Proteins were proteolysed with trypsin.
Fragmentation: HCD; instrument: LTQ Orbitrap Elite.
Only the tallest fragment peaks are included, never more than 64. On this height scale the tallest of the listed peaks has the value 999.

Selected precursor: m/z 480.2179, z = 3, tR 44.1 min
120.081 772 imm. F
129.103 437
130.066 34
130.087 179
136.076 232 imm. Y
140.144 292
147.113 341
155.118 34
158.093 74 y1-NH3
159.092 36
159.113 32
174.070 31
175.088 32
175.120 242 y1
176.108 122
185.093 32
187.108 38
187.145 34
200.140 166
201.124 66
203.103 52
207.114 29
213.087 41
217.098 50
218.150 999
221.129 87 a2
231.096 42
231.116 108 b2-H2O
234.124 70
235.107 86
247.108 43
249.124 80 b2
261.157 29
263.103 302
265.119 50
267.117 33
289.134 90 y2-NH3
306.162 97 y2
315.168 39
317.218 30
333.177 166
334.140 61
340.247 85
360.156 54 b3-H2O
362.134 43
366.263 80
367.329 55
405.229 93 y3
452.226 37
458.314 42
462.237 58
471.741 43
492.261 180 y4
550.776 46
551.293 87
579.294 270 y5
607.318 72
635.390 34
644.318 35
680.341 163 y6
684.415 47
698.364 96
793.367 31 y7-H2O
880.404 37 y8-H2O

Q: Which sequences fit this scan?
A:
1. FTEYSMTSSVMR (99%)

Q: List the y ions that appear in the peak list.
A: y1, y2, y3, y4, y5 and y6.

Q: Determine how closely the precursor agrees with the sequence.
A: theoretical_mz=480.2162; error=+3.5 ppm.